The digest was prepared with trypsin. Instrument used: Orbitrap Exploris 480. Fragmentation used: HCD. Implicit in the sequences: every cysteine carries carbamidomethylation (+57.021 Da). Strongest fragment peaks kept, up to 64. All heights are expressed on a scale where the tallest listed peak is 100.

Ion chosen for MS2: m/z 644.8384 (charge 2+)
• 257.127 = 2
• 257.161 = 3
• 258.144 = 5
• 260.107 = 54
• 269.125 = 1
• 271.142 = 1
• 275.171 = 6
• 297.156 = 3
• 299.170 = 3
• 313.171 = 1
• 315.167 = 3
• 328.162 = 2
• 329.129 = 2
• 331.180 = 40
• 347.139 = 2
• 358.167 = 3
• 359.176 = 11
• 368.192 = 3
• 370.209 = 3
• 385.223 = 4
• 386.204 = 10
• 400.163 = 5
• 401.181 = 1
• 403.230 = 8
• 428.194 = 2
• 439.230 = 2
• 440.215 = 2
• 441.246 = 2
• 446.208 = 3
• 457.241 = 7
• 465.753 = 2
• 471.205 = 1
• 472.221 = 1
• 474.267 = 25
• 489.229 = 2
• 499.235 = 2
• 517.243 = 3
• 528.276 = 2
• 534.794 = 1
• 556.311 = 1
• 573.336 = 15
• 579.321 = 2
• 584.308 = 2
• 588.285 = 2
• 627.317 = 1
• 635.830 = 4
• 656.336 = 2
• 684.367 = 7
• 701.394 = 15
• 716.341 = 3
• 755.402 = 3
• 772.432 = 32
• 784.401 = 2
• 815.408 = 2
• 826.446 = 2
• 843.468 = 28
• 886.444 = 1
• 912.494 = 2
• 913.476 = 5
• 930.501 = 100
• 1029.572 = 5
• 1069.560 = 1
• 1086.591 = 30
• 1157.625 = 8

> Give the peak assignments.
y5 at 701.39 | y6 +A at 772.43 | y8 +TR at 1029.57 | y9 +G at 1086.59 | y10 +A at 1157.63 | y10^2+ at 579.32 | b3 +MAG at 260.11 | b6 +TRA at 588.29 | y5-NH3 at 684.37 | y6-NH3 at 755.40 | y9-NH3 at 1069.56 | y9-H2O^2+ at 534.79 | precursor-H2O^2+ at 635.83

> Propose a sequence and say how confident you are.
MAGTRAPSRWR, probability 0.99